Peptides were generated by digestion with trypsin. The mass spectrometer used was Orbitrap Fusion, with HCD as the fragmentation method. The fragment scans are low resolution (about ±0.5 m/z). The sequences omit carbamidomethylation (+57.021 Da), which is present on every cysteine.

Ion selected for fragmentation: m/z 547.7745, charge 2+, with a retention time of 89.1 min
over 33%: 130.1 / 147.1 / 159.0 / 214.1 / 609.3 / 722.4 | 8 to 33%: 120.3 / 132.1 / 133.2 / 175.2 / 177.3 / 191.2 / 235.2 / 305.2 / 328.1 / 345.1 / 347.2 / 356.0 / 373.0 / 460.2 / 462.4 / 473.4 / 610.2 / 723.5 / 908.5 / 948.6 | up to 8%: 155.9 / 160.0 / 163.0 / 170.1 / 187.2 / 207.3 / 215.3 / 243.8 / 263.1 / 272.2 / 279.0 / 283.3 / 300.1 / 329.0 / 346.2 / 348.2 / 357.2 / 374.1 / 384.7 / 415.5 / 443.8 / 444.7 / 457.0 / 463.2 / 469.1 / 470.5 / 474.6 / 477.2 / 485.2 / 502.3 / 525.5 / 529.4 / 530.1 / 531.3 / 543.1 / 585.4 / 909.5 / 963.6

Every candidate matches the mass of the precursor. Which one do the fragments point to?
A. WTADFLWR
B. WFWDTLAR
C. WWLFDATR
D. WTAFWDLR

WWLFDATR, choice C. Compare the matched b and y ions: 3 for A, 3 for B, 8 for C and 2 for D.

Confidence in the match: very high
Matched peaks: 120.3 Imm-F, 175.2 y1, 305.2 y5++, 345.1 a2, 347.2 y3, 373.0 b2, 374.1 b2 isotope, 462.4 y4, 463.2 y4 isotope, 609.3 y5, 610.2 y5 isotope, 722.4 y6, 723.5 y6 isotope, 908.5 y7, 909.5 y7 isotope